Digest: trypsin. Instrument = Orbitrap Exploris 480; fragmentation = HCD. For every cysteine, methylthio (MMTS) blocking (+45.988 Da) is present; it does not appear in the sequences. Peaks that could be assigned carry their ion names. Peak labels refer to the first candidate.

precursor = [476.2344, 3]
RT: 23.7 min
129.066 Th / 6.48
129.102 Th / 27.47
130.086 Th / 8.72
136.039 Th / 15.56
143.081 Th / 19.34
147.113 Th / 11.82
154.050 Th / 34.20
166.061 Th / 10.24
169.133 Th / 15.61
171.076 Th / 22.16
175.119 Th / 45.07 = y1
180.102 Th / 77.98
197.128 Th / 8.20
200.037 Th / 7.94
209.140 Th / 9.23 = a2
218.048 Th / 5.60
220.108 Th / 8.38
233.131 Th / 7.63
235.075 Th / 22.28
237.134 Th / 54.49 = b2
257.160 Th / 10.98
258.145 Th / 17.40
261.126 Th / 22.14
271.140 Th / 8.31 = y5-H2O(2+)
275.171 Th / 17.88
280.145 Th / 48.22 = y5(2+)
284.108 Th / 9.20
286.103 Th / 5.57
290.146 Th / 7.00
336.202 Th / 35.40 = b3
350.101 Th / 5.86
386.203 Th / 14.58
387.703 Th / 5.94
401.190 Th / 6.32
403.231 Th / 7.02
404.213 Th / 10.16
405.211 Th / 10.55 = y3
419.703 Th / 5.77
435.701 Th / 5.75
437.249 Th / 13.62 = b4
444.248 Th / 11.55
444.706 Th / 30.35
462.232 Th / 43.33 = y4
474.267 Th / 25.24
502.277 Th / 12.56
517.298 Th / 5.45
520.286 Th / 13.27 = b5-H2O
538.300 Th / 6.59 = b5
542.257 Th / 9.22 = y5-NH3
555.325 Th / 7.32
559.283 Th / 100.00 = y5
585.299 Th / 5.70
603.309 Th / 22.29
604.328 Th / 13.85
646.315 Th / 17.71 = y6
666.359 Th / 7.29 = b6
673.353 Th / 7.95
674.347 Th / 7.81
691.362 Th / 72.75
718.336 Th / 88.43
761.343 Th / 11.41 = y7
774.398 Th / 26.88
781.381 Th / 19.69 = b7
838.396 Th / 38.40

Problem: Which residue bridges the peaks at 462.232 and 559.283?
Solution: The spacing of 97.051 matches proline (P), whose residue mass is 97.053.

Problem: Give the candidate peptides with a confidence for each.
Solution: VHVTTQDSPGTER (99%)

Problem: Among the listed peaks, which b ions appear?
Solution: b2, b3, b4, b5, b6 and b7.

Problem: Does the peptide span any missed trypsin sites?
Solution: It has none.

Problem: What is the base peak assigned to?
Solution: m/z 559.283: y5, the last 5 residues (PGTER), charge 1+.

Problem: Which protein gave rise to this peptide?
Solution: Uncharacterized protein (AXG93_592s1080, A0A176VDK5), residues 120 to 132 (other genes whose proteins hold it: 1).